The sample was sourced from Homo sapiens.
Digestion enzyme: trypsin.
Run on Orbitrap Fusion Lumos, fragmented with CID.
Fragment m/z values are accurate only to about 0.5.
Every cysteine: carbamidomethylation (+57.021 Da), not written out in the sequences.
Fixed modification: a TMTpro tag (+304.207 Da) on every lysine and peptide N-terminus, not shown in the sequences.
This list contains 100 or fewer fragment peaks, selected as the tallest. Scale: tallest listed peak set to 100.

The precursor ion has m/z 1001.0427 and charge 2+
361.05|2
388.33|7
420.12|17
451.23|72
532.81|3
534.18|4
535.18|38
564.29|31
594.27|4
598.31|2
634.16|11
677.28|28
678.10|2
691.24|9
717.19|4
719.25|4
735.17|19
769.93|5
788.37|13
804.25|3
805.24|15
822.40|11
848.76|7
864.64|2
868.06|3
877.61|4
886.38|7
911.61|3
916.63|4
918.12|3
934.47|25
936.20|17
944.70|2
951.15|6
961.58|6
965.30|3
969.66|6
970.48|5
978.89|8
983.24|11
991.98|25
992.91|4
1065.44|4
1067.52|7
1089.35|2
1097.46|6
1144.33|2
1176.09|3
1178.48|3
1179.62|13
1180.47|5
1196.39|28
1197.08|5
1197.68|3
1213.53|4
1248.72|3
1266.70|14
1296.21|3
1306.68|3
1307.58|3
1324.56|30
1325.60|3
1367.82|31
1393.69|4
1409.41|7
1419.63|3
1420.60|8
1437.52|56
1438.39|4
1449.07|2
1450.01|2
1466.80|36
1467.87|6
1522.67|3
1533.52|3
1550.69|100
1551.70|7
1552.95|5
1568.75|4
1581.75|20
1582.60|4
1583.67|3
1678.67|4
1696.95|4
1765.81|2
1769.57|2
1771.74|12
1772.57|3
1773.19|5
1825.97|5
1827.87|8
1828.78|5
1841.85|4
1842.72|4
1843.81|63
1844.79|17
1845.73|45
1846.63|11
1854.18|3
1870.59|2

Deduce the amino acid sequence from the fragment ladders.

Converting the precursor at m/z 1001.0427 (2+) to neutral mass gives 2000.071 Da.

y series (read from the C-terminus; start 19.018, water plus a proton):
y1 451.23: +432.21 = K(+304.21)
y2 564.29: +113.06 = L/I
y3 677.28: +112.99 = L/I
y5 934.47: +257.19 = a gap, perhaps A + W, or C(+57.02) + P, or E + Q, or R + T
y6 1065.44: +130.97 = M
y7 1179.62: +114.18 = N
y8 1266.70: +87.08 = S
y9 1367.82: +101.12 = T
y10 1466.80: +98.98 = V
y11 1581.75: +114.95 = D
Remaining mass between the last y ion and MH+: 419.33 = D with the terminal +304.21

We read the b series from the N-terminus, starting from a proton (1.007):
b1 420.12: +419.11 = D with the terminal +304.21
b2 535.18: +115.06 = D
b3 634.16: +98.98 = V
b4 735.17: +101.01 = T
b5 822.40: +87.23 = S
b6 936.20: +113.80 = N
b7 1067.52: +131.32 = M
b8 1196.39: +128.87 = E
b9 1324.56: +128.17 = Q
b10 1437.52: +112.96 = L/I
b11 1550.69: +113.17 = L/I
Last b ion to whole peptide (MH+, less water): 432.38 = K(+304.21)

We match the spectrum to DDVTSNMEQIIK, calculated mass 2000.075 Da. Telling L from I takes more than these masses.

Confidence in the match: 0.99
Fragment matches: b1 at 420.12 | y1 at 451.23 | b2 at 535.18 | y2 at 564.29 | b3 at 634.16 | y3 at 677.28 | y3 iso1 at 678.10 | b4-H2O at 717.19 | b4 at 735.17 | y4-NH3 at 788.37 | b5-H2O at 804.25 | y4 or b5-NH3 at 805.24 | b5 at 822.40 | y5 at 934.47 | b6 at 936.20 | precursor-H2O++ at 991.98 | y6 at 1065.44 | b7 at 1067.52 | b8-H2O at 1178.48 | y7 at 1179.62 | y7 iso1 at 1180.47 | b8 at 1196.39 | y8-H2O at 1248.72 | y8 at 1266.70 | b9 at 1324.56 | b9 iso1 at 1325.60 | y9 at 1367.82 | b10-H2O at 1419.63 | b10-NH3 at 1420.60 | b10 at 1437.52 | b10 iso1 at 1438.39 | y10 at 1466.80 | y10 iso1 at 1467.87 | a11 at 1522.67 | b11 at 1550.69 | b11 iso1 at 1551.70 | y11 at 1581.75 | y11 iso1 at 1582.60